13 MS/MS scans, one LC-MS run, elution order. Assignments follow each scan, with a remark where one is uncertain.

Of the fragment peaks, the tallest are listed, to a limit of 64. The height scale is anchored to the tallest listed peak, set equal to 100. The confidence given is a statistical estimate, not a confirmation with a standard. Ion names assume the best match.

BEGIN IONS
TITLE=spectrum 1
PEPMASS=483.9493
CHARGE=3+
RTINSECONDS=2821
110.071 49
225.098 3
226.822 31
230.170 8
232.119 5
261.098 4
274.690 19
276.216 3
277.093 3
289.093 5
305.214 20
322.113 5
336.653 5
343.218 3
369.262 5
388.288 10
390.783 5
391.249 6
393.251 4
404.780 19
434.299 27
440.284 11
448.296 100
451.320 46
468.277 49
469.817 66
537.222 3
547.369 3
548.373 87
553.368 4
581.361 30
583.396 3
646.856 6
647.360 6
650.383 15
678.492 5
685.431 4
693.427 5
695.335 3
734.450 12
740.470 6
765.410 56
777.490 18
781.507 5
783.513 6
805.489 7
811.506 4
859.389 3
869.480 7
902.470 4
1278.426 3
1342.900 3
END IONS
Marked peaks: 110.071 imm H; 274.690 y2++; 305.214 intact tag; 322.113 int(S(-18.01)DH); 343.218 y3++; 440.284 a1+; 451.320 y1+; 468.277 b1+; 548.373 y2+; 553.368 a2+; 581.361 b2+; 650.383 b3+; 685.431 y3+; 765.410 b4+; 869.480 y5+; 902.470 b5+
Putative peptide: (+304.21)-YLS(-18.01)DHPK(+304.21)
Certainty: 0.50
Next best: (+304.21)-YLSD(-18.01)HPK(+304.21) (prob. 0.40)
Observed mass: 1448.826 Da

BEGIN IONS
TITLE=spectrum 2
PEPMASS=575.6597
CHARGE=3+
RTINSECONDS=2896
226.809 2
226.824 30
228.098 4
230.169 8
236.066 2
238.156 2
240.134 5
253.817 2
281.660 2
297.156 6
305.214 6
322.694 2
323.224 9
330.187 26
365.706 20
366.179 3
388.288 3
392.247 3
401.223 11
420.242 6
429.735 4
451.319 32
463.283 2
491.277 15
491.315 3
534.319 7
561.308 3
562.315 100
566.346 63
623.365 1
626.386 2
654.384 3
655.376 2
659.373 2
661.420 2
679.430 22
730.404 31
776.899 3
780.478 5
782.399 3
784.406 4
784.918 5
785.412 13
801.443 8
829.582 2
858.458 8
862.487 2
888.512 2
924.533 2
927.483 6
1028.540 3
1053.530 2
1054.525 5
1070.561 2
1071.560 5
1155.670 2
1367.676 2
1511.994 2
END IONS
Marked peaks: 240.134 int(AAP); 297.156 int(PAAG); 305.214 intact tag; 392.247 a1+; 420.242 b1+; 451.319 y1+; 463.283 a2+; 491.277 b2+; 534.319 a3+; 562.315 b3+; 566.346 y2+; 659.373 b4+; 661.420 y3-H2O+; 679.430 y3+; 730.404 b5+; 780.478 y4+; 801.443 b6+; 858.458 b7+; 924.533 y6+; 927.483 b8-H2O+; 1028.540 b9-H2O+
Putative peptide: (+304.21)-DAAPAAGSTLDK(+304.21)
Certainty: 0.99
Formula: C62[13C]14H127N15[15N]4O25; Observed mass: 1723.957 Da

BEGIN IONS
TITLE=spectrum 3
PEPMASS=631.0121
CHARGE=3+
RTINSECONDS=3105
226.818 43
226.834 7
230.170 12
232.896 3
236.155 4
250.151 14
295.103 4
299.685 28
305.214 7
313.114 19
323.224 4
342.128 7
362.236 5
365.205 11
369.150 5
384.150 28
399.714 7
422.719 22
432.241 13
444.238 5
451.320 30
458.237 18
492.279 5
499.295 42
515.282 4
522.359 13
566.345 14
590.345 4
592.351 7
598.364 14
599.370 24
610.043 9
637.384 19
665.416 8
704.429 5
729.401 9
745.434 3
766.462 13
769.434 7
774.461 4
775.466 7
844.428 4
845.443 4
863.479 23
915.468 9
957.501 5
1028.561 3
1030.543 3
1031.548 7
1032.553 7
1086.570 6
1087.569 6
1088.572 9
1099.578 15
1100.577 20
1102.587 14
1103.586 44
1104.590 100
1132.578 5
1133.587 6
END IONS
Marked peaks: 250.151 b2++; 299.685 b3++; 305.214 intact tag; 342.128 int(PED); 362.236 b1+; 365.205 b4++; 422.719 b5++; 432.241 y5++; 451.320 y1+; 458.237 b6++; 499.295 b2+; 522.359 y2+; 598.364 b3+; 637.384 y3+; 729.401 b4+; 844.428 b5+; 863.479 y5+; 915.468 b6+
Putative peptide: (+304.21)-GHVMN(+0.98)ALPEDAK(+304.21)
Certainty: 0.99
Formula: C70[13C]14H137N17[15N]4O25S; Observed mass: 1890.014 Da

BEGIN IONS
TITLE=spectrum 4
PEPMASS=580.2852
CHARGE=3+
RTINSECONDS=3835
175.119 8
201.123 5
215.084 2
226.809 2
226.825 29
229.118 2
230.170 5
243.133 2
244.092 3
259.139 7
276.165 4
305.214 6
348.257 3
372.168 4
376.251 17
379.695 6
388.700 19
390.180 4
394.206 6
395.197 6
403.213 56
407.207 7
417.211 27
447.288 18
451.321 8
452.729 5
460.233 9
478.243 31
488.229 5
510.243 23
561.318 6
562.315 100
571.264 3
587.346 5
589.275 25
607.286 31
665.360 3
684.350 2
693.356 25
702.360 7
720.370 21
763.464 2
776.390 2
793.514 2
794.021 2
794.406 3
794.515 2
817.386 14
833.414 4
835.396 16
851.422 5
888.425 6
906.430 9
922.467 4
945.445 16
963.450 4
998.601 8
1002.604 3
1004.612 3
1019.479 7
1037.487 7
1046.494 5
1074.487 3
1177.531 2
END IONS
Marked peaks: 175.119 y1+; 243.133 int(IE); 259.139 y2-NH3+; 276.165 y2+; 305.214 intact tag; 348.257 a1+; 376.251 b1+; 390.180 y3-NH3+; 407.207 y3+; 447.288 b2+; 460.233 y4-H2O+; 478.243 y4+; 562.315 b3+; 589.275 y11++; 607.286 y5+; 665.360 a4+; 693.356 b4+; 702.360 y6-H2O+; 720.370 y6+; 776.390 b5-H2O+; 794.406 b5+; 817.386 y7+; 833.414 b6-H2O+; 851.422 b6+; 888.425 y8+; 922.467 b7+; 945.445 y9+; 1019.479 b8+; 1046.494 y10+; 1177.531 y11+
Putative peptide: (+304.21)-AADMTGAD(-18.01)IEAMTR
Certainty: 0.40
Next best: (+304.21)-AADMT(-18.01)GADIEAMTR (prob. 0.30); (+304.21)-AADMTGADIE(-18.01)AMTR (prob. 0.20)
Observed mass: 1737.834 Da

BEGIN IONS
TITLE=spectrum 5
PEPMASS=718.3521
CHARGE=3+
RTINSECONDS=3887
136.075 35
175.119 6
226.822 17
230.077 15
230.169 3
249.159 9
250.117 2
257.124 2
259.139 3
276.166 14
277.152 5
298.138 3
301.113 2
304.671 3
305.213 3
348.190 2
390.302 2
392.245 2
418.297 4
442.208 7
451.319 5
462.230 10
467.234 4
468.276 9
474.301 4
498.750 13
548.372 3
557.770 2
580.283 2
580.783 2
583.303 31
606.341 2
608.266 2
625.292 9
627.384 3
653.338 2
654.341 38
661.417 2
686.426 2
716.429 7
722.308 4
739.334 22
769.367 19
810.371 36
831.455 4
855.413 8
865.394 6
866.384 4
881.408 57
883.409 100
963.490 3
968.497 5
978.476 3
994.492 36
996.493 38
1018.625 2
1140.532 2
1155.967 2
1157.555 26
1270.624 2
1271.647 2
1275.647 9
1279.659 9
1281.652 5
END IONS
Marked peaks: 136.075 imm Y; 175.119 y1+; 230.077 int(N(+0.98)N); 249.159 int(IY-CO); 257.124 int(AAN); 259.139 y2-NH3+; 276.166 y2+; 277.152 int(IY); 301.113 int(AN(+0.98)N); 305.213 intact tag; 348.190 int(YLA); 462.230 y4+; 468.276 b1+; 583.303 b2+; 608.266 y5-NH3+; 625.292 y5+; 654.341 b3+; 722.308 y6-NH3+; 739.334 y6+; 769.367 b4+; 810.371 y7+; 855.413 a5+; 865.394 b5-H2O+; 866.384 b5-NH3+; 881.408 y8+; 883.409 b5+; 968.497 a6+; 978.476 b6-H2O+; 994.492 y9+; 996.493 b6+; 1140.532 y10-NH3+; 1157.555 y10+
Putative peptide: (+304.21)-YDAN(+0.98)NIYLAANYGETR
Certainty: 0.95
Formula: C89[13C]7H142N22[15N]2O32; Observed mass: 2152.034 Da

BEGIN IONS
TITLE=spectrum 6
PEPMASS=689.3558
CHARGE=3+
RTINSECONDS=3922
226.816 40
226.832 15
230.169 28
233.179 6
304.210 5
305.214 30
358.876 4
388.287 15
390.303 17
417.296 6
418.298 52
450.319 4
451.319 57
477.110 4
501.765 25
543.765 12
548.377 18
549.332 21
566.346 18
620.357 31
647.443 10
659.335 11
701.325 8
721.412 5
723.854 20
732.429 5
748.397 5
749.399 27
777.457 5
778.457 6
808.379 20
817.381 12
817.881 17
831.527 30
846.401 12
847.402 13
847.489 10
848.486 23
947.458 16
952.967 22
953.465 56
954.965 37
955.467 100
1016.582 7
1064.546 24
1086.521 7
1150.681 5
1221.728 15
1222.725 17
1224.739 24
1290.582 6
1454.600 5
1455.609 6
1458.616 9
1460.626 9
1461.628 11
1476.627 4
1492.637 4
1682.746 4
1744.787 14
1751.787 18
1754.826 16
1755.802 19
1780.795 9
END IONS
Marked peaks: 305.214 intact tag; 390.303 a1+; 418.298 b1+; 451.319 y1+; 566.346 y2+; 620.357 b3+; 659.335 y9++; 723.854 y10++; 749.399 b4+; 1086.521 b7+
Putative peptide: (+304.21)-LSDEVTDSPMVDK(+304.21) + a sodium ion in place of a proton (+21.982 Da) (site open)
Certainty: 0.90
Observed mass: 2065.046 Da

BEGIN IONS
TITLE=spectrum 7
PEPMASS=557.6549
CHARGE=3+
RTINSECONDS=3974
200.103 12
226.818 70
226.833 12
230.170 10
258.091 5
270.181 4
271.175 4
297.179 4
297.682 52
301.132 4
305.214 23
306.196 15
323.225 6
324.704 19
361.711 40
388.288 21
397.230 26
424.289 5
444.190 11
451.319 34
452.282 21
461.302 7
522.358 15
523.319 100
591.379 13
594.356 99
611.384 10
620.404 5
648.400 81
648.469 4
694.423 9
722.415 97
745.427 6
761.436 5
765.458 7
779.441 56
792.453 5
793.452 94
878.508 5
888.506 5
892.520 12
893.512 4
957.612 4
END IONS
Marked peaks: 200.103 int(AQ); 258.091 int(MGS(-18.01)); 305.214 intact tag; 324.704 y4++; 424.289 a1+; 451.319 y1+; 452.282 b1+; 522.358 y2+; 523.319 b2+; 591.379 y3+; 594.356 b3+; 648.400 y4+; 694.423 a4+; 722.415 b4+; 761.436 y5-H2O+; 765.458 a5+; 779.441 y5+; 793.452 b5+; 878.508 y6+; 892.520 b6+
Putative peptide: (+304.21)-FAAQAVMGS(-18.01)AK(+304.21)
Certainty: 0.90
Formula: C63[13C]14H125N15[15N]4O19S; Observed mass: 1669.943 Da

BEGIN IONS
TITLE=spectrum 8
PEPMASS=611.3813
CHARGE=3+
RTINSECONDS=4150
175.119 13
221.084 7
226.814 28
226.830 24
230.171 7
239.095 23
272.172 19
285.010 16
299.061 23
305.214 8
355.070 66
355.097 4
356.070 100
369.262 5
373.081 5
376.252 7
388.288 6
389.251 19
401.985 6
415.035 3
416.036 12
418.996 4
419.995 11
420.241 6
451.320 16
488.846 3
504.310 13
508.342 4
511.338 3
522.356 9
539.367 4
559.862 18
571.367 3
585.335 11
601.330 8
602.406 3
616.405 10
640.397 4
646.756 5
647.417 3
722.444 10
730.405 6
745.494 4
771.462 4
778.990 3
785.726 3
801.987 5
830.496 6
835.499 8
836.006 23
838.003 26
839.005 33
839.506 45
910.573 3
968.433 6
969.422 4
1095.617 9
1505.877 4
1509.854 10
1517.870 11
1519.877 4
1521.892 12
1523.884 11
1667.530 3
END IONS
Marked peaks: 175.119 y1+; 305.214 intact tag; 369.262 b1++; 389.251 y3+; 559.862 b5++; 601.330 y5+; 616.405 b6++; 722.444 b8++; 778.990 b9++; 1095.617 y10+
Putative peptide: (+304.21)-K(+304.21)GPLNLPN(+0.98)LTR
Certainty: 0.40
Observed mass: 1831.122 Da

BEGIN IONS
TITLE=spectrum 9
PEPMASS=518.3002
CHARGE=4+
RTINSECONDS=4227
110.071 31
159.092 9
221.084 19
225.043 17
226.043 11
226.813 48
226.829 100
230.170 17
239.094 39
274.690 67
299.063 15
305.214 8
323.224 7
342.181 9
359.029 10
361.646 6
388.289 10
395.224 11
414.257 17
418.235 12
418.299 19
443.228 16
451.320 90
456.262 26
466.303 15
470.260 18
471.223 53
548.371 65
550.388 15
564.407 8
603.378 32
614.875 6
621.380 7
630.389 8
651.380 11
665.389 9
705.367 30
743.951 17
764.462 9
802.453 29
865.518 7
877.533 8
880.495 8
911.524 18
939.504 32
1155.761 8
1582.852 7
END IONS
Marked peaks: 110.071 imm H; 159.092 imm W; 274.690 y2++; 305.214 intact tag; 342.181 int(PPF); 418.299 b1+; 451.320 y1+; 470.260 b5++; 471.223 int(PPFE); 548.371 y2+; 665.389 b3+; 705.367 b9++; 802.453 b4+; 939.504 b5+
Putative peptide: (+304.21)-LGW(+3.99)HHPPFEIPK(+304.21)
Certainty: 0.90
Formula: C87[13C]14H150N20[15N]4O22; Observed mass: 2069.172 Da

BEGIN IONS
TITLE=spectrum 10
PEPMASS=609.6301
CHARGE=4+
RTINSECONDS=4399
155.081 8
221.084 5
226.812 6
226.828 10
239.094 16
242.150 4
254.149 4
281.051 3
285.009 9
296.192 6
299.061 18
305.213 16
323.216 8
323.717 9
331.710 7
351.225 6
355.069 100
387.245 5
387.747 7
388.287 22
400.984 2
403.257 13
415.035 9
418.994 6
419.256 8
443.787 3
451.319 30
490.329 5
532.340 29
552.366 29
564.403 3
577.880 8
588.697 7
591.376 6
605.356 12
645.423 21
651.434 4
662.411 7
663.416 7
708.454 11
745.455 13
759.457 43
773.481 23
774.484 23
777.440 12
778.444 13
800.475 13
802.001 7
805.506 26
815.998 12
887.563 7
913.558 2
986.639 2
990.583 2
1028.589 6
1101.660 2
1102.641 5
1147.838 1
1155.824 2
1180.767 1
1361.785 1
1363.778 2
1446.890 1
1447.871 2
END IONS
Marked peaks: 254.149 int(PGV); 305.213 intact tag; 403.257 y5++; 451.319 y1+; 552.366 y2+; 605.356 int(DGK(+304.21)); 651.434 y3+; 708.454 y4+; 759.457 b11++; 800.475 b7+; 805.506 y5+; 815.998 b12++; 913.558 b8+; 1028.589 b9+
Putative peptide: IAFRQLALDGK(+304.21)LPGVTK(+304.21)
Certainty: 0.99
Formula: C100[13C]14H193N25[15N]4O28; Protein's organism: Bdellovibrio bacteriovorus; Observed mass: 2434.491 Da

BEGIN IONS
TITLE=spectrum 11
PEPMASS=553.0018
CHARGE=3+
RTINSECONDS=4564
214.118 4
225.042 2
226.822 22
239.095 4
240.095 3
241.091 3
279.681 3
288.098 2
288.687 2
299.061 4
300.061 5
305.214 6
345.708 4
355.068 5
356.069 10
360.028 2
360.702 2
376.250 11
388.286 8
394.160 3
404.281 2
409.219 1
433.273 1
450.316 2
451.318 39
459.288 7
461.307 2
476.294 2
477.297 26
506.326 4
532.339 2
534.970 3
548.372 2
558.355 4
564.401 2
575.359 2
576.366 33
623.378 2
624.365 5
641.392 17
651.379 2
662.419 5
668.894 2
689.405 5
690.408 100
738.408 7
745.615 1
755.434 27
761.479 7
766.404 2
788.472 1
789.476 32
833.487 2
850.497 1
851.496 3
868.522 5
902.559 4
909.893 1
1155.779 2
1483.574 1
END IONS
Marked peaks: 214.118 int(VN); 305.214 intact tag; 376.250 b1+; 451.318 y1+; 459.288 b2-H2O+; 477.297 b2+; 548.372 a3+; 558.355 b3-H2O+; 576.366 b3+; 623.378 y2-H2O+; 624.365 y2-NH3+; 641.392 y2+; 690.408 b4+; 738.408 y3-NH3+; 755.434 y3+; 761.479 a5+; 789.476 b5+; 851.496 y4-NH3+; 868.522 y4+; 902.559 b6+
Putative peptide: (+304.21)-ATVNVLNW(+3.99)K(+304.21)
Certainty: 0.90
Formula: C63[13C]14H127N15[15N]4O20; Protein's organism: Bdellovibrio bacteriovorus; Observed mass: 1655.984 Da

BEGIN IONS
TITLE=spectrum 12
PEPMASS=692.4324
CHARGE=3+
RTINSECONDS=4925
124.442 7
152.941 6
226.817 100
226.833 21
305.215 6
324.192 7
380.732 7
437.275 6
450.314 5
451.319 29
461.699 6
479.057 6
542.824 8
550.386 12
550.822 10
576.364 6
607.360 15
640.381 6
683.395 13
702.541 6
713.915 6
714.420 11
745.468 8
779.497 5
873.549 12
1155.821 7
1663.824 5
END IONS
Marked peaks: 305.215 intact tag; 324.192 b3++; 380.732 b4++; 437.275 b5++; 451.319 y1+; 550.386 y2+; 550.822 b7++; 607.360 b8++; 713.915 b10++; 873.549 b5+
Putative peptide: (+304.21)-RADLIP(+15.99)NLVNVVK(+304.21)
Certainty: 0.70
Observed mass: 2074.275 Da

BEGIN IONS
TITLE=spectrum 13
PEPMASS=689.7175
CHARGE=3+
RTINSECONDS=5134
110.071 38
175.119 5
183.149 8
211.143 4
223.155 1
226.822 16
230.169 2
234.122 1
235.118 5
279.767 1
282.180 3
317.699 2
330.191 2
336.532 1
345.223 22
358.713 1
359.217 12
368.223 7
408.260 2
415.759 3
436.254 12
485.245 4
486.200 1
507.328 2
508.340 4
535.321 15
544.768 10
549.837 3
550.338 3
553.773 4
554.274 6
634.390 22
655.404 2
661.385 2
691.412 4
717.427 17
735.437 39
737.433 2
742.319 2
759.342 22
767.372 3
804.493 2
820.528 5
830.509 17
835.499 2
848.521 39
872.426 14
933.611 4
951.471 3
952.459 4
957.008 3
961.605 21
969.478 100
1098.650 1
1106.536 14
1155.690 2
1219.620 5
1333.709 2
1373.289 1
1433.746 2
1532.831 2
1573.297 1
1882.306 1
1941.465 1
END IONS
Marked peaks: 110.071 imm H; 175.119 y1+; 183.149 int(PI-CO); 211.143 int(PI); 235.118 int(HP); 282.180 int(PIA); 345.223 y3+; 408.260 a1+; 436.254 b1+; 485.245 y9++; 507.328 a2+; 535.321 b2+; 544.768 y10-H2O++; 549.837 b7++; 550.338 b7++ M+1; 553.773 y10++; 634.390 b3+; 717.427 b4-H2O+; 735.437 b4+; 742.319 y7-NH3+; 759.342 y7+; 820.528 a5+; 830.509 b5-H2O+; 848.521 b5+; 872.426 y8+; 933.611 a6+; 951.471 y9-H2O+; 952.459 y9-NH3+; 961.605 b6+; 969.478 y9+; 1106.536 y10+; 1219.620 y11+; 1433.746 y13+; 1532.831 y14+
Putative peptide: (+304.21)-MVVTLIHPIAMD(-18.01)DGLR
Certainty: 0.45
Next best: (+304.21)-MVVTLIHPIAMDD(-18.01)GLR (prob. 0.45)
Observed mass: 2066.131 Da

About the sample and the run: enzyme=trypsin. Mass spectrometer used: Orbitrap Fusion Lumos.